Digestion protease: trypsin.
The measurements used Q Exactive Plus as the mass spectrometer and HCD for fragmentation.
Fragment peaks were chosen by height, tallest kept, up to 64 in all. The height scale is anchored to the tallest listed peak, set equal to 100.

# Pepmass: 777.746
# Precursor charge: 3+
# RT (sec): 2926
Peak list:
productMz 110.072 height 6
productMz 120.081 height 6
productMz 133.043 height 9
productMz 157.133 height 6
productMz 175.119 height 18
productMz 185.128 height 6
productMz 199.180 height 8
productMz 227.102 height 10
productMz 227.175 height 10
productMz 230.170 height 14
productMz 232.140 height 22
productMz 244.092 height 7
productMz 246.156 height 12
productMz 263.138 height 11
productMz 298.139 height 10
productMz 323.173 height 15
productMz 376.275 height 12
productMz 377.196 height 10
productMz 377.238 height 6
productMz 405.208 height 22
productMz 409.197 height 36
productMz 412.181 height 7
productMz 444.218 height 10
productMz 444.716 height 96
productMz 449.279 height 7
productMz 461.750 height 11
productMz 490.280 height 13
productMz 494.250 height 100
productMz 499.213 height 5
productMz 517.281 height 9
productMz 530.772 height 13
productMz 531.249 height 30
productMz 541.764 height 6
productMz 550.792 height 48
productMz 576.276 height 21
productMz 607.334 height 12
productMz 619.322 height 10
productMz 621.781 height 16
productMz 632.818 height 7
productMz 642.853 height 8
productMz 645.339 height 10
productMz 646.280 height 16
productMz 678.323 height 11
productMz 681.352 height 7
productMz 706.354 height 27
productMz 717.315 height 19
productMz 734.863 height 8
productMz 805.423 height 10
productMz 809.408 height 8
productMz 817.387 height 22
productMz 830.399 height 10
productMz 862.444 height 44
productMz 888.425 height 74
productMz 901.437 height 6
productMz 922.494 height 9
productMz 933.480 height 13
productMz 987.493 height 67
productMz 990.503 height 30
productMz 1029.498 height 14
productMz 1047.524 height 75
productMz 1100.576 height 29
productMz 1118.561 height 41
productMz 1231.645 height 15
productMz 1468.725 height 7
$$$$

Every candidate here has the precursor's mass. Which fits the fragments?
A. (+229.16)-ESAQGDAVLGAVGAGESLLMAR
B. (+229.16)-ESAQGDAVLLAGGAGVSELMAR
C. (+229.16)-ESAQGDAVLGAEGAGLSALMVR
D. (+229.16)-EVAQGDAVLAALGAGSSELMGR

B - (+229.16)-ESAQGDAVLLAGGAGVSELMAR.

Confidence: near certain, 99%
Peak assignments:
1047.524  y(11)
888.425  b(7)
987.493  b(8)
862.444  y(8)
1118.561  y(12)
990.503  y(10)
1100.576  b(9)
706.354  y(6)
817.387  b(6)
175.119  y(1)
1231.645  y(13)
230.170  whole tag
490.280  y(4)
933.480  y(9)
246.156  y(2)
227.175  LL internal
645.339  b(4)
805.423  y(7)
619.322  y(5)
377.196  y(3)
517.281  b(3)
199.180  LL-CO internal
244.092  GDA internal
157.133  LA-CO internal
185.128  LA internal
Probable co-eluting peptide: (+229.16)-HAGADAGLC(+57.02)C(+57.02)LLPEANSLGAALADSPDGR (4+, m/z 777.88): y(2) 232.140, y(4) 444.218, y(5) 531.249, y(6) 646.280, b(5) 681.352, y(7) 717.315, b(7) 809.408, y(8) 830.399, y(9) 901.437, b(8) 922.494, y(11) 1029.498, b(12) 1468.725